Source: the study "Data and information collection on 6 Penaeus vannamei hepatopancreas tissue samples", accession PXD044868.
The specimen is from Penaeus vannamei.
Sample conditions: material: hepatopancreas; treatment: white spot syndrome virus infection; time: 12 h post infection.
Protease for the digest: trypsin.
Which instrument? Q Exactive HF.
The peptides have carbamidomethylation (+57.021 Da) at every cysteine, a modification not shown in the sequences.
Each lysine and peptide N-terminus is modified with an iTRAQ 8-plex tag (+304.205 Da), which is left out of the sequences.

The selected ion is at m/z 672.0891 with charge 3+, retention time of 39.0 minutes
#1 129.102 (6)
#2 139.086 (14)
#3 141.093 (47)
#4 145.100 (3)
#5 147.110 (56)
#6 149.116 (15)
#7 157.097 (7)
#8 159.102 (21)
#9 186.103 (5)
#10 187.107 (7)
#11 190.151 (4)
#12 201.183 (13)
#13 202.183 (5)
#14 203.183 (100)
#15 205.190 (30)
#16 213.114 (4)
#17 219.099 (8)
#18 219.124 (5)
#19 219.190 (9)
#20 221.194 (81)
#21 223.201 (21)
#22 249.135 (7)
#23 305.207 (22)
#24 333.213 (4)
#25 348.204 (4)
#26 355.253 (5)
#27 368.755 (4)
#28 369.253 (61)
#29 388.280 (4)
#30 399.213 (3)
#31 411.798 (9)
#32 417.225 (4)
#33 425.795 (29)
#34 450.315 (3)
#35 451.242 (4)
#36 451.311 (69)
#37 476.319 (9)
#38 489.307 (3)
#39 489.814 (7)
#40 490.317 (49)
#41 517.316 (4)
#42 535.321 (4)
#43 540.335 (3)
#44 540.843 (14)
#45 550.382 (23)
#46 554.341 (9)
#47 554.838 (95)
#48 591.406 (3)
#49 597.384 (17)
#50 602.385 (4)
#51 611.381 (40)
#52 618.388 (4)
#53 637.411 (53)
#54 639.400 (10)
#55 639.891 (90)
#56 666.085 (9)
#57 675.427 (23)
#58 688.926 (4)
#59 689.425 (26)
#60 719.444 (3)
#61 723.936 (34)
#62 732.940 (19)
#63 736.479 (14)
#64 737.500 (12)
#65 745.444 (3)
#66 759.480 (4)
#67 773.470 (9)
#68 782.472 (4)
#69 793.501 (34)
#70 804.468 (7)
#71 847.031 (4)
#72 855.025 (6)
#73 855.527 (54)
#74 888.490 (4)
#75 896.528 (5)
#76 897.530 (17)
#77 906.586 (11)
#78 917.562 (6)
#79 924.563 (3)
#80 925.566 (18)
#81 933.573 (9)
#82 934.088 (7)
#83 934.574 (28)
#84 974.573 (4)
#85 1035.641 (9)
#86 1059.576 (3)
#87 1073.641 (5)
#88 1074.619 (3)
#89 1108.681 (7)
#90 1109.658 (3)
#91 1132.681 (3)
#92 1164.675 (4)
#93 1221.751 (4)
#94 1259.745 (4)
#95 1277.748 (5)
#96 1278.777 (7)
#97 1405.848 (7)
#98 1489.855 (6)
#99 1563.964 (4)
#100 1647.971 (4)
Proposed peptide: KLEELGVSVK
Posterior probability: 99%
PTMs: only the fixed ones | Elemental formula: C70[13C]21H160N21[15N]3O25 | Precursor error: -7.3 ppm | Explained intensity: 47% | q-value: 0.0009 | Observed mass: 2013.245 Da | Order not shown by the fragments: none
Assignments:
- 554.838: b4 2+
- 639.891: b6 2+
- 451.311: y1
- 369.253: b1 2+
- 637.411: y3
- 490.317: b3 2+
- 611.381: b5 2+
- 793.501: y5
- 723.936: b8-H2O 2+
- 425.795: b2 2+
- 689.425: b7 2+
- 550.382: y2
- 305.207: intact tag
- 732.940: b8 2+
- 736.479: y4
- 737.500: b1
- 906.586: y6
- 773.470: b9-H2O 2+
- 666.085: precursor-H2O 3+
- 1278.777: b6
- 157.097: int(GV)
- 187.107: int(VS)
- 1108.681: b4
- 129.102: int(GV-CO)
- 1277.748: y9
- 782.472: b9 2+
- 1259.745: y9-H2O
- 1164.675: y8
- 1221.751: b5
- 719.444: y4-NH3